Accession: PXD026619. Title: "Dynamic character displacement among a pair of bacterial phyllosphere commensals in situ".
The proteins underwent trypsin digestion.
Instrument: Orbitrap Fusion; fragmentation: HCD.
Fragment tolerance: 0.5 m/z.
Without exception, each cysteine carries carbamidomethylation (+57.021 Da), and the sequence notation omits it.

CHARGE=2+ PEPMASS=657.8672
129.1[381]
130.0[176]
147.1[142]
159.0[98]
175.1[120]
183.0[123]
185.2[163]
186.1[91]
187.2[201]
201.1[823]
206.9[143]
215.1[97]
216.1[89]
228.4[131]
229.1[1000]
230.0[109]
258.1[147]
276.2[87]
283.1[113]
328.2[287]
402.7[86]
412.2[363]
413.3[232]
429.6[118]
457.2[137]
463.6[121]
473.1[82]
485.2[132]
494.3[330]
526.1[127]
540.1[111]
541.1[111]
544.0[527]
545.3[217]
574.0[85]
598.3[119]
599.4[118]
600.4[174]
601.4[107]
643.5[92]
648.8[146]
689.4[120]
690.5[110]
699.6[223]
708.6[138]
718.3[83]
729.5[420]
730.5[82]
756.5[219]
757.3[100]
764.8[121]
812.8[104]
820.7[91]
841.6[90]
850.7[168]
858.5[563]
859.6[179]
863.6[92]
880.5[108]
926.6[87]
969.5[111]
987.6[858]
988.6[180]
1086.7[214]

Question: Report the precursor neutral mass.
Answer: The neutral mass is 1313.720 Da, from (m/z − 1.00728) × 2.

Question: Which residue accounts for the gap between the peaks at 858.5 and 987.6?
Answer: Observed difference: 129.1. Matching residue: glutamate (E). Residue mass: 129.0.

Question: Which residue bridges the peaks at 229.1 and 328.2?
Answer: Delta = 99.1; match: valine (V) (residue mass 99.1).

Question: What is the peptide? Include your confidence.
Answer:
1. DLVEEAIRLEK 0.99

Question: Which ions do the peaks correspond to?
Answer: 147.1 = y1, 276.2 = y2, 545.3 = y4, 729.5 = y6, 858.5 = y7, 987.6 = y8, 494.3 = y8^2, 1086.7 = y9, 544.0 = y9^2, 600.4 = y10^2, 229.1 = b2, 328.2 = b3, 457.2 = b4, 926.6 = b8, 129.1 = y1-H2O, 258.1 = y2-H2O, 201.1 = a2, 648.8 = p-H2O^2, 730.5 = y6 iso1, 859.6 = y7 iso1, 988.6 = y8 iso1

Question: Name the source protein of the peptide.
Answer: ATP-dependent protease ATPase subunit HslU (hslU, A0A7Y7QW94, Sphingomonas sanguinis), residues 103 to 113 (not unique: other genes encoding it, 4).